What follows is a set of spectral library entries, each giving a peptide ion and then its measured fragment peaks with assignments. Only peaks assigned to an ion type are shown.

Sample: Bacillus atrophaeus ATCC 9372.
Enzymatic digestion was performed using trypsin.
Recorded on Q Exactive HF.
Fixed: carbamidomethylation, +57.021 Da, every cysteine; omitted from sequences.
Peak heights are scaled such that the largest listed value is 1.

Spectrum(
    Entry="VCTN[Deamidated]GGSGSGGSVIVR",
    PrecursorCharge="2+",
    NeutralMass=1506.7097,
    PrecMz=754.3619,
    msms=[
    (175.119, 0.28, "y1"),
    (232.110, 0.21, "a2"),
    (260.106, 0.51, "b2"),
    (274.187, 0.27, "y2"),
    (361.152, 0.13, "b3"),
    (387.270, 0.18, "y3"),
    (573.368, 0.12, "y5"),
    (615.809, 0.20, "y14-H2O^2"),
    (616.299, 0.10, "y14-NH3^2"),
    (624.814, 0.44, "y14^2"),
    (630.387, 0.19, "y6"),
    (687.407, 0.42, "y7"),
    (774.443, 0.27, "y8"),
    (831.464, 0.53, "y9"),
    (918.498, 0.28, "y10"),
    (975.518, 0.38, "y11"),
    (1032.534, 0.51, "y12"),
    (1147.565, 0.94, "y13"),
    (1248.616, 1.00, "y14")
]
)
Confidence: secure

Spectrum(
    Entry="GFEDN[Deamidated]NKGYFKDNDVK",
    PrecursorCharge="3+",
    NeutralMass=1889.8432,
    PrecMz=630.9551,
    msms=[
    (130.086, 0.12, "y1-NH3"),
    (136.076, 0.07, "immonium Y"),
    (147.113, 0.22, "y1"),
    (177.102, 1.00, "a2"),
    (205.097, 0.22, "b2"),
    (228.171, 0.05, "y2-H2O"),
    (230.076, 0.03, "N[Deamidated]N internal"),
    (246.181, 0.43, "y2"),
    (334.137, 0.02, "b3"),
    (345.102, 0.04, "DN[Deamidated]N internal"),
    (473.198, 0.04, "DN[Deamidated]NK internal"),
    (475.252, 0.08, "y4"),
    (572.269, 0.02, "y5-H2O"),
    (590.276, 0.08, "y5"),
    (607.313, 0.03, "y10^2"),
    (664.340, 0.07, "y11^2"),
    (718.369, 0.08, "y6"),
    (721.836, 0.07, "y12^2"),
    (770.839, 0.05, "y13-NH3^2"),
    (779.364, 0.16, "y13^2"),
    (823.337, 0.10, "b14^2"),
    (834.875, 0.15, "y14-H2O^2"),
    (843.884, 0.24, "y14^2"),
    (863.354, 0.03, "b8"),
    (865.445, 0.09, "y7"),
    (1026.402, 0.04, "b9"),
    (1028.495, 0.03, "y8"),
    (1085.524, 0.18, "y9"),
    (1173.469, 0.03, "b10")
]
)
Confidence: probable
Alternative assignments: GFEDNN[Deamidated]KGYFKDNDVK - outside chance